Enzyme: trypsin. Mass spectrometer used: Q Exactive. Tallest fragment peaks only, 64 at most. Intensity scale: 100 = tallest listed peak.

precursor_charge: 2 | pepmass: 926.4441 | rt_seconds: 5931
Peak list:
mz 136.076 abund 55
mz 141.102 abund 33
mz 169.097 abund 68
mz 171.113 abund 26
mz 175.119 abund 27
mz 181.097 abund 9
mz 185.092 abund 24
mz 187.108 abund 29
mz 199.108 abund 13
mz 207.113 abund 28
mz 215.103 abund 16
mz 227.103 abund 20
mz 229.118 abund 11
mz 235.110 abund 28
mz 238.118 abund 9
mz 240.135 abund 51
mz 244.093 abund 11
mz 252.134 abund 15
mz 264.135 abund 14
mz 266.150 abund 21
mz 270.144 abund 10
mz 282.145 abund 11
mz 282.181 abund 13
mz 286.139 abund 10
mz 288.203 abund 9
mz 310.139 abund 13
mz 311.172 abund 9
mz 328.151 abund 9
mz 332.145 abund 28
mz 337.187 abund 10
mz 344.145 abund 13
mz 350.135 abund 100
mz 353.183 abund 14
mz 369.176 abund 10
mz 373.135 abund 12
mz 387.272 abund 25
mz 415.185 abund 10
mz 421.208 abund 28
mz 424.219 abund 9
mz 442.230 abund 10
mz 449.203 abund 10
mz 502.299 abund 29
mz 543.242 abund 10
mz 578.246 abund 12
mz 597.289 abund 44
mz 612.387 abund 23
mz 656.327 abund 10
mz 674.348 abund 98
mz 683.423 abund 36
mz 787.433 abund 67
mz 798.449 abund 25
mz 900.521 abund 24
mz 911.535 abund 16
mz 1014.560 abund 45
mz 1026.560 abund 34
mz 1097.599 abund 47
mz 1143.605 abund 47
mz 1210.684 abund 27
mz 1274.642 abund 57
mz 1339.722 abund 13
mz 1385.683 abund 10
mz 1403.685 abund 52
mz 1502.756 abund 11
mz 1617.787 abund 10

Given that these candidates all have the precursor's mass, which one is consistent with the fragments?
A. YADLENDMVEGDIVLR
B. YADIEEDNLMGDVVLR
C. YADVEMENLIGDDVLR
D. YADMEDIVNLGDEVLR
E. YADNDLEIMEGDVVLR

Option C. Counting the matched b and y ions gives 8 for A, 7 for B, 17 for C, 8 for D and 8 for E.

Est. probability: 99%
Ion assignments: y_1 = 175.119; y_2 = 288.203; y_3 = 387.272; y_4 = 502.299; y_6 = 674.348; y_7 = 787.433; y_8 = 900.521; y_9 = 1014.560; y_10 = 1143.605; y_11 = 1274.642; y_12 = 1403.685; y_13 = 1502.756; y_14 = 1617.787; b_2 = 235.110; b_3 = 350.135; b_4 = 449.203; b_5 = 578.246; y_12-H2O = 1385.683; a_2 = 207.113; a_4 = 421.208; int. IG = 171.113; int. DV-CO = 187.108; int. DV = 215.103; int. VE = 229.118; int. EN = 244.093; int. ADV = 286.139; int. DVE = 344.145; int. ADVE = 415.185; imm(Y) = 136.076